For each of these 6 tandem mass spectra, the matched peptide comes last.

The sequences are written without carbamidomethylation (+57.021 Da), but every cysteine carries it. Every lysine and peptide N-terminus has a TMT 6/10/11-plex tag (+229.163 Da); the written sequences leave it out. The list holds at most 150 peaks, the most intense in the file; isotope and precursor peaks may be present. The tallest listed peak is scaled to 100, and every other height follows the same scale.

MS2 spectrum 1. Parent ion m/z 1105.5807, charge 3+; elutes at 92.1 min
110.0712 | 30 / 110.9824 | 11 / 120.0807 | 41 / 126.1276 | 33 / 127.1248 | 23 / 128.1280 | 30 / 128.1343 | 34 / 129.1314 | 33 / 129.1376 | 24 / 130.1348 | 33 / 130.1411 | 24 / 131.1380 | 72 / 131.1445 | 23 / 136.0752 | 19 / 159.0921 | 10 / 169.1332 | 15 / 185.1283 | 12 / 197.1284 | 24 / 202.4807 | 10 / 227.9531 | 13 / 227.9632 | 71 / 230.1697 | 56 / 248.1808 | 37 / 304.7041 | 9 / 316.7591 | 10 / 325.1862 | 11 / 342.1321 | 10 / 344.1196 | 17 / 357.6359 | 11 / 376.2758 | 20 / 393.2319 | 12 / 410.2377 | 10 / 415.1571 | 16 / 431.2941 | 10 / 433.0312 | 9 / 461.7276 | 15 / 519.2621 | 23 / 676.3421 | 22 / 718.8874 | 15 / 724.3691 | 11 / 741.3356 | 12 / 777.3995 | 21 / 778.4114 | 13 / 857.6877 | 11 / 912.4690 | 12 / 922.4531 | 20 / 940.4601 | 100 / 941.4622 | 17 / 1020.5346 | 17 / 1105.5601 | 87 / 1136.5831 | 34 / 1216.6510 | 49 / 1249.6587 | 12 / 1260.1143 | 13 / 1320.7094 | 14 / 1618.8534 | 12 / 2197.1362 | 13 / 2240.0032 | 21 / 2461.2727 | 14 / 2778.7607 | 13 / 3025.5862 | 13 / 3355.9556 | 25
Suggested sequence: YPAESYPVLAFTGAPASFPVQLENCK, 0.90
What each peak is: 376.28 is y1; 1020.53 is y6; 1216.65 is y8; 1618.85 is y12; 393.23 is b1; 777.40 is b5; 940.46 is b6; 1136.58 is b8; 1249.66 is b9; 1320.71 is b10; 922.45 is b6-H2O; 912.47 is a6; 325.19 is internal-PVQ; 120.08 is immonium F; 136.08 is immonium Y; 230.17 is cleaved tag; 126.13 is reporter; 127.12 is reporter; 128.13 is reporter; 128.13 is reporter; 129.13 is reporter; 129.14 is reporter; 130.13 is reporter; 130.14 is reporter; 131.14 is reporter; 131.14 is reporter; 941.46 is b6+i

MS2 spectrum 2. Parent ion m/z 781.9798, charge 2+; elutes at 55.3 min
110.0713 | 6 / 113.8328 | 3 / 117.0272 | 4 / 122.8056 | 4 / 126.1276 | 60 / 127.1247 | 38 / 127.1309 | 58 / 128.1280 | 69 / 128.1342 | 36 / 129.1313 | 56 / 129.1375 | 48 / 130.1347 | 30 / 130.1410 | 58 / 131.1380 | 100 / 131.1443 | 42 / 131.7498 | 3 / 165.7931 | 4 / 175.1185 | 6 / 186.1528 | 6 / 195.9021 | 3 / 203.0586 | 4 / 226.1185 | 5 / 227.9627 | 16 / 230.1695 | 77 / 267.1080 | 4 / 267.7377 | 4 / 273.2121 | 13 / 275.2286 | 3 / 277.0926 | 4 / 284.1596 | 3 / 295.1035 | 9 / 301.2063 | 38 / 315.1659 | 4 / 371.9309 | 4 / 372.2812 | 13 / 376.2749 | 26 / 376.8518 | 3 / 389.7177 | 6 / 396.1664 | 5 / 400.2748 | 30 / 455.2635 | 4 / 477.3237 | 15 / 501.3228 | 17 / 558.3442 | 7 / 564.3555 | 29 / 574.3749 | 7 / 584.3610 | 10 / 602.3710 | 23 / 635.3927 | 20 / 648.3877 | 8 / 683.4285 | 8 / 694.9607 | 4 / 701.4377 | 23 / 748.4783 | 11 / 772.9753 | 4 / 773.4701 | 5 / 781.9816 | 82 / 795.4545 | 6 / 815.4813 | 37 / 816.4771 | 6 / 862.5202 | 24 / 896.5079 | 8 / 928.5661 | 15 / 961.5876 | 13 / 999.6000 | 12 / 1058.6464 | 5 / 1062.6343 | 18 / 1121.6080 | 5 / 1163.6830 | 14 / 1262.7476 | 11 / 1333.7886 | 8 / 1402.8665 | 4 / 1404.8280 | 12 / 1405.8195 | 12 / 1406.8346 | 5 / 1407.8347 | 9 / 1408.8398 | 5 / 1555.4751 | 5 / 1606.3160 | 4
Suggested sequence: AVTTVNLASTK, 0.99
What each peak is: 376.27 is y1; 477.32 is y2; 564.36 is y3; 635.39 is y4; 748.48 is y5; 862.52 is y6; 961.59 is y7; 1062.63 is y8; 1163.68 is y9; 1262.75 is y10; 301.21 is b1; 400.27 is b2; 501.32 is b3; 602.37 is b4; 701.44 is b5; 815.48 is b6; 928.57 is b7; 999.60 is b8; 584.36 is b4-H2O; 683.43 is b5-H2O; 273.21 is a1; 372.28 is a2; 574.37 is a4; 772.98 is precursor-H2O²⁺; 773.47 is precursor-NH3²⁺; 781.98 is precursor²⁺; 315.17 is internal-TVN; 230.17 is cleaved tag; 126.13 is reporter; 127.12 is reporter; 127.13 is reporter; 128.13 is reporter; 128.13 is reporter; 129.13 is reporter; 129.14 is reporter; 130.13 is reporter; 130.14 is reporter; 131.14 is reporter; 131.14 is reporter

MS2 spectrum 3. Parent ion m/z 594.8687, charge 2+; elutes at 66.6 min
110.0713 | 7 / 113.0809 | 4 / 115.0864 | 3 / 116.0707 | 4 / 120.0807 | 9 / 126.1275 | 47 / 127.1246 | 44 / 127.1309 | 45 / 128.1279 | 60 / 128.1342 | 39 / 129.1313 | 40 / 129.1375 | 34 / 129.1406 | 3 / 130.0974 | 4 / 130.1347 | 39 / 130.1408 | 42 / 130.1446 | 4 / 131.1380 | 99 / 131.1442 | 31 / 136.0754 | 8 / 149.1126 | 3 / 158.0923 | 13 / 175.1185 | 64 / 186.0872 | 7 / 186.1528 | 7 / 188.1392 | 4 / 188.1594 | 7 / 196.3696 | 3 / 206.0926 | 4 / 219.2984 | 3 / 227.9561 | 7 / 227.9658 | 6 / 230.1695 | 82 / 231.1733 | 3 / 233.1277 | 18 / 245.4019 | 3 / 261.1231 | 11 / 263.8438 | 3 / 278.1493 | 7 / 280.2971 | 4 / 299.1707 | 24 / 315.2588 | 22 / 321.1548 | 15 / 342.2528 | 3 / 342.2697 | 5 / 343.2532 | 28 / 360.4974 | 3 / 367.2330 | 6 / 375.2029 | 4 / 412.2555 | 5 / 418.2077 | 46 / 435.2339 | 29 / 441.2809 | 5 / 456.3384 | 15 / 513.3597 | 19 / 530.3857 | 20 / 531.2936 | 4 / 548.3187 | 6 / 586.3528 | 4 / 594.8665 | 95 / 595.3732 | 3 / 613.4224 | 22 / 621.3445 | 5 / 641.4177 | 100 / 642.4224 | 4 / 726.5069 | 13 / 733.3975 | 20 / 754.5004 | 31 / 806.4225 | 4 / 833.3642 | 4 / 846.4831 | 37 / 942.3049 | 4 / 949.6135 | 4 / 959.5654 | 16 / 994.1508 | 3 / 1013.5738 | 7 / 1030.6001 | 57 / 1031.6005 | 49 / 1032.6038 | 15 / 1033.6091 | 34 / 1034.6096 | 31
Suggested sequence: ILGQIPYR, 0.99
What each peak is: 175.12 is y1; 435.23 is y3; 548.32 is y4; 733.40 is y6; 846.48 is y7; 343.25 is b1; 456.34 is b2; 513.36 is b3; 641.42 is b4; 754.50 is b5; 158.09 is y1-NH3; 321.15 is y2-NH3; 418.21 is y3-NH3; 531.29 is y4-NH3; 315.26 is a1; 613.42 is a4; 726.51 is a5; 586.35 is precursor-NH3²⁺; 594.87 is precursor²⁺; 186.09 is internal-GQ; 233.13 is internal-PY-CO; 261.12 is internal-PY; 299.17 is internal-LGQ; 412.26 is internal-LGQI; 136.08 is immonium Y; 230.17 is cleaved tag; 126.13 is reporter; 127.12 is reporter; 127.13 is reporter; 128.13 is reporter; 128.13 is reporter; 129.13 is reporter; 129.14 is reporter; 129.14 is reporter; 130.13 is reporter; 130.14 is reporter; 130.14 is reporter; 131.14 is reporter; 131.14 is reporter; 231.17 is cleaved tag+i; 595.37 is precursor²⁺+i; 642.42 is b4+i

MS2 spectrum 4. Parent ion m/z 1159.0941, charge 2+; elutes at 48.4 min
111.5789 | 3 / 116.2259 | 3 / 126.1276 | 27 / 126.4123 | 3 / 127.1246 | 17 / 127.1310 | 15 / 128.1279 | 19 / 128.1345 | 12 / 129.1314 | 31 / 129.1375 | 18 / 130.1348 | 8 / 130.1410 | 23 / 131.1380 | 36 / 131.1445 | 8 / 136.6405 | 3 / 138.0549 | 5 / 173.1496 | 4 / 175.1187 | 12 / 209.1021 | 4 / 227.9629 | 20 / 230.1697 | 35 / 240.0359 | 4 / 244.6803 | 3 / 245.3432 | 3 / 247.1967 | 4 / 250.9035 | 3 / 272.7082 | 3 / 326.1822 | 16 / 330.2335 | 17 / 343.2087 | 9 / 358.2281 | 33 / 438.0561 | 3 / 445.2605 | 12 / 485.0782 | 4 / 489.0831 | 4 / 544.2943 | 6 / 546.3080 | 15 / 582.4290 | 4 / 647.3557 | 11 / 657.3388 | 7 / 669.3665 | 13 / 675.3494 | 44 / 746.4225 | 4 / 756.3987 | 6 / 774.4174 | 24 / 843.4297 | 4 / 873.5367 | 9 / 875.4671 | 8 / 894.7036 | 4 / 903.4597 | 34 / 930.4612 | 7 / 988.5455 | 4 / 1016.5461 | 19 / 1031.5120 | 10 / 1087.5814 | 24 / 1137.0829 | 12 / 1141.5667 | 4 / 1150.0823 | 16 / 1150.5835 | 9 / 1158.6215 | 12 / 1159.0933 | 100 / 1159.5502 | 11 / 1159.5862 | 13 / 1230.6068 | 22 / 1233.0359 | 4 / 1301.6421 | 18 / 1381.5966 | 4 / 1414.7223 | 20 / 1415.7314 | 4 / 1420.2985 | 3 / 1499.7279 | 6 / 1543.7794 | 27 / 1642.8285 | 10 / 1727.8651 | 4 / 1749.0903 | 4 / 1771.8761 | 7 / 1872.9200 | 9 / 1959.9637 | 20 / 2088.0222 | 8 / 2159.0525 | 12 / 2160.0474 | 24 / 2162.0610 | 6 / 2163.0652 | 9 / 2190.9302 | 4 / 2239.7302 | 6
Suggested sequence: QSTEVELAAQTSSSPAGTPAR, 0.99
What each peak is: 175.12 is y1; 343.21 is y3; 669.37 is y7; 756.40 is y8; 843.43 is y9; 930.46 is y10; 1031.51 is y11; 1230.61 is y13; 1301.64 is y14; 1414.72 is y15; 1543.78 is y16; 1642.83 is y17; 1771.88 is y18; 1872.92 is y19; 1959.96 is y20; 358.23 is b1; 445.26 is b2; 546.31 is b3; 675.35 is b4; 774.42 is b5; 903.46 is b6; 1016.55 is b7; 1087.58 is b8; 326.18 is y3-NH3; 1141.57 is y12-H2O; 657.34 is b4-H2O; 1727.87 is b15-H2O; 330.23 is a1; 647.36 is a4; 746.42 is a5; 875.47 is a6; 988.55 is a7; 1150.08 is precursor-H2O²⁺; 1159.09 is precursor²⁺; 230.17 is cleaved tag; 126.13 is reporter; 127.12 is reporter; 127.13 is reporter; 128.13 is reporter; 128.13 is reporter; 129.13 is reporter; 129.14 is reporter; 130.13 is reporter; 130.14 is reporter; 131.14 is reporter; 131.14 is reporter; 1150.58 is precursor-H2O²⁺+i; 1159.59 is precursor²⁺+i; 1415.73 is y15+i

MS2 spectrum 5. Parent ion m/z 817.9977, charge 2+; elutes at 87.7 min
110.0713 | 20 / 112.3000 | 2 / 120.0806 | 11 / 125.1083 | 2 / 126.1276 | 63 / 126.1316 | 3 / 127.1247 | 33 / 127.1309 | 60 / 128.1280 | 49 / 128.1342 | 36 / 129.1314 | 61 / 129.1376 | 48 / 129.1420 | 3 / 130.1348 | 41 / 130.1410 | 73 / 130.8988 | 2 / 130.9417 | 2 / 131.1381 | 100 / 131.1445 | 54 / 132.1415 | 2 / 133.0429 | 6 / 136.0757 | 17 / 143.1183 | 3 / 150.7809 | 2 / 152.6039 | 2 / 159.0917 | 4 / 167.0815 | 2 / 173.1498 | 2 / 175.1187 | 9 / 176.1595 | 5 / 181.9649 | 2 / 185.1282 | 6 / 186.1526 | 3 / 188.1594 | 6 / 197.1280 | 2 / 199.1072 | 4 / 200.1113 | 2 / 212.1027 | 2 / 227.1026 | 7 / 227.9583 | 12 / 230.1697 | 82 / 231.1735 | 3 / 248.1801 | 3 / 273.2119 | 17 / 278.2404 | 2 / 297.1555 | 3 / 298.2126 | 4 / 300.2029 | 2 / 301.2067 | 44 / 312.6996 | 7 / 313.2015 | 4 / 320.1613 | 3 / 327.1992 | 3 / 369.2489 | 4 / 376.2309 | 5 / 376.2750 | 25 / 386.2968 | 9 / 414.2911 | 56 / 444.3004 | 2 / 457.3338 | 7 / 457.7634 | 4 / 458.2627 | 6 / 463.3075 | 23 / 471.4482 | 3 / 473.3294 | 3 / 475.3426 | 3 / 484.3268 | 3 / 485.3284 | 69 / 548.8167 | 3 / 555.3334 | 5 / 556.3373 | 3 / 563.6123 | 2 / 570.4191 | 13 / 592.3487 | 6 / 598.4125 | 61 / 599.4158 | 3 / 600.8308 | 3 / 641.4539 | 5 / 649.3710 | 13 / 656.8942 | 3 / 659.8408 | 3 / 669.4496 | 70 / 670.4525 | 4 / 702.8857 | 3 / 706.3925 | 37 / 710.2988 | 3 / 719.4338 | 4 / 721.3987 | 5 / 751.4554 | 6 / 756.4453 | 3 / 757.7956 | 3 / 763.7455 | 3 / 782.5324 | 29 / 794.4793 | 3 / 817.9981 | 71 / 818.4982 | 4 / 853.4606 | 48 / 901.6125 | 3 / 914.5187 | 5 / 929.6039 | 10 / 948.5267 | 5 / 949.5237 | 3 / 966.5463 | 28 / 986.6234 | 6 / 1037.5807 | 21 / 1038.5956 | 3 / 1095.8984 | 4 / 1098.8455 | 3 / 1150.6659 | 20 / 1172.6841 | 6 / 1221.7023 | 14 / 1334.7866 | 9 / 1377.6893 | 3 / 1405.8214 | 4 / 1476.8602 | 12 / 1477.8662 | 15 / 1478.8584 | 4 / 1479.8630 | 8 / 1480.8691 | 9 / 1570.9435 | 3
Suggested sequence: ALALALFGGESK, 0.99
What each peak is: 376.28 is y1; 463.31 is y2; 592.35 is y3; 649.37 is y4; 706.39 is y5; 853.46 is y6; 966.55 is y7; 1037.58 is y8; 1150.67 is y9; 1221.70 is y10; 1334.79 is y11; 301.21 is b1; 414.29 is b2; 485.33 is b3; 598.41 is b4; 669.45 is b5; 782.53 is b6; 929.60 is b7; 986.62 is b8; 1172.68 is b10; 948.53 is y7-H2O; 273.21 is a1; 386.30 is a2; 457.33 is a3; 570.42 is a4; 641.45 is a5; 901.61 is a7; 818.00 is precursor²⁺; 185.13 is internal-LA; 298.21 is internal-LAL; 369.25 is internal-LALA; 120.08 is immonium F; 230.17 is cleaved tag; 126.13 is reporter; 126.13 is reporter; 127.12 is reporter; 127.13 is reporter; 128.13 is reporter; 128.13 is reporter; 129.13 is reporter; 129.14 is reporter; 129.14 is reporter; 130.13 is reporter; 130.14 is reporter; 131.14 is reporter; 131.14 is reporter; 132.14 is reporter+i; 231.17 is cleaved tag+i; 599.42 is b4+i; 670.45 is b5+i; 818.50 is precursor²⁺+i; 949.52 is y7-H2O+i

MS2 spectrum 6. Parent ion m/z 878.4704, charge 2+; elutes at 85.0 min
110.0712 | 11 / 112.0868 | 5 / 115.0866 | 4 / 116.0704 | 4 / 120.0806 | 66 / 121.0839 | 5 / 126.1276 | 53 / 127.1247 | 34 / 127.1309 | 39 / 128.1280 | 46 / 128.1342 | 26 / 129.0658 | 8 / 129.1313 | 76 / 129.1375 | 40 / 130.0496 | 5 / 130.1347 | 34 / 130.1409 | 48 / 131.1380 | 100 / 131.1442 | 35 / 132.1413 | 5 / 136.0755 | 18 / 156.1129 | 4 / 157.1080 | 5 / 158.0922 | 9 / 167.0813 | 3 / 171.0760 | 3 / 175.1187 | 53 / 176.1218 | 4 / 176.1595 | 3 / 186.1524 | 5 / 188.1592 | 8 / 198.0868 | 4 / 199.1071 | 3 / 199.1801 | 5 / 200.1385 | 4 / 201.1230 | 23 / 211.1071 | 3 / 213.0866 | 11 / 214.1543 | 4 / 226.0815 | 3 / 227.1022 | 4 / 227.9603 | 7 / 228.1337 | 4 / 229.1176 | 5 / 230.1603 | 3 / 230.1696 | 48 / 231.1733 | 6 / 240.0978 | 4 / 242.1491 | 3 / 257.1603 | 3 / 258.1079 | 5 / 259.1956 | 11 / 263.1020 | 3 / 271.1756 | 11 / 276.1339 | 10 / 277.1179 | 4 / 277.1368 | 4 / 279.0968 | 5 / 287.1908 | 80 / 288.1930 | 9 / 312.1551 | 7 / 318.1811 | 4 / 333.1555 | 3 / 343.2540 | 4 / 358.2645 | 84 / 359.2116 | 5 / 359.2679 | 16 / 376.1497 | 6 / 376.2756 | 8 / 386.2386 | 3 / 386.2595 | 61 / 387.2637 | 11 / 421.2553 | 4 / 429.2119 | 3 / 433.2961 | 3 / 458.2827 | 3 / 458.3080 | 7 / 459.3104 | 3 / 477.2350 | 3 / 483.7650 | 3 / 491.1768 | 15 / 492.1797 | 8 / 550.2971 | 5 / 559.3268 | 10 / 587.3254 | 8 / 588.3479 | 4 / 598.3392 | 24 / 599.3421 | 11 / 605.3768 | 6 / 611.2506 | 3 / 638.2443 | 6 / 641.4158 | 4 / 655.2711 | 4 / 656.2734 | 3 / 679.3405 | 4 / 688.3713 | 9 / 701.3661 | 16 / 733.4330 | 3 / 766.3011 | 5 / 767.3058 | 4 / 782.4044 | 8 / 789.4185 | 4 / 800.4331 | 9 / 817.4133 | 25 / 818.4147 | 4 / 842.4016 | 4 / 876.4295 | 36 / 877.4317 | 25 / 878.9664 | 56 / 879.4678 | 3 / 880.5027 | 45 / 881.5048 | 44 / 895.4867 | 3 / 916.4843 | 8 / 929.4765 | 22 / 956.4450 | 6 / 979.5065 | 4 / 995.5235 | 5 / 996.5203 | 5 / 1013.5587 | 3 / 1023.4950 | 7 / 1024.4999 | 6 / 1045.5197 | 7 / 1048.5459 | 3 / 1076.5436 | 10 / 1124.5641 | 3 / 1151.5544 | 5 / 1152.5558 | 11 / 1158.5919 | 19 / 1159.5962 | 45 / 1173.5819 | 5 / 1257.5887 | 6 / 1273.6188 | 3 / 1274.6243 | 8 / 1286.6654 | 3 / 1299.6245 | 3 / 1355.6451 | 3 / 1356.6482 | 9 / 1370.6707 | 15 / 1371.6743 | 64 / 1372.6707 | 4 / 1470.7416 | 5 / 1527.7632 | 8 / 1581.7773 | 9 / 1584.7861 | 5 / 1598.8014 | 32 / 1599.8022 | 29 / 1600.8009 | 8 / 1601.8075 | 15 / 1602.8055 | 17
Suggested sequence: GVPDYDFQFGLIR, 0.99
What each peak is: 175.12 is y1; 458.31 is y4; 605.38 is y5; 733.43 is y6; 880.50 is y7; 995.52 is y8; 1158.59 is y9; 1273.62 is y10; 1370.67 is y11; 287.19 is b1; 386.26 is b2; 598.34 is b4; 876.43 is b6; 1023.50 is b7; 1151.55 is b8; 1355.65 is b10; 157.11 is y1-H2O; 158.09 is y1-NH3; 271.18 is y2-NH3; 588.35 is y5-NH3; 259.20 is a1; 358.26 is a2; 213.09 is internal-PD; 263.10 is internal-DF; 276.13 is internal-FQ; 279.10 is internal-DY; 312.16 is internal-VPD; 318.18 is internal-FGL; 333.16 is internal-QFG; 376.15 is internal-PDY; 491.18 is internal-PDYD; 638.24 is internal-PDYDF; 766.30 is internal-PDYDFQ; 112.09 is immonium R-NH3; 120.08 is immonium F; 136.08 is immonium Y; 230.17 is cleaved tag; 126.13 is reporter; 127.12 is reporter; 127.13 is reporter; 128.13 is reporter; 128.13 is reporter; 129.13 is reporter; 129.14 is reporter; 130.13 is reporter; 130.14 is reporter; 131.14 is reporter; 131.14 is reporter; 121.08 is immonium F+i; 132.14 is reporter+i; 176.12 is y1+i; 231.17 is cleaved tag+i; 277.14 is internal-FQ+i; 288.19 is b1+i; 359.27 is a2+i; 387.26 is b2+i; 459.31 is y4+i; 492.18 is internal-PDYD+i; 599.34 is b4+i; 767.31 is internal-PDYDFQ+i; 877.43 is b6+i; 881.50 is y7+i; 996.52 is y8+i; 1024.50 is b7+i

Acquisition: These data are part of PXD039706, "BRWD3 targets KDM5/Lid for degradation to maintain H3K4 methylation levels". Biological source: Drosophila melanogaster. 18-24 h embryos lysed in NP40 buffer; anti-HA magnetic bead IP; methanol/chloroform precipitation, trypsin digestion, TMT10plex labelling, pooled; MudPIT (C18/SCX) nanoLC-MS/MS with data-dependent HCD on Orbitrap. Experimental condition: material: embryos; time: 18-24 h after egg laying; extract: anti-HA immunoprecipitation; mixed conditions: BRWD3-HA IP and Oregon-R control IP, 3 replicates each. Peptides were produced with trypsin as the protease. The measurements used Orbitrap Fusion as the mass spectrometer and HCD for fragmentation.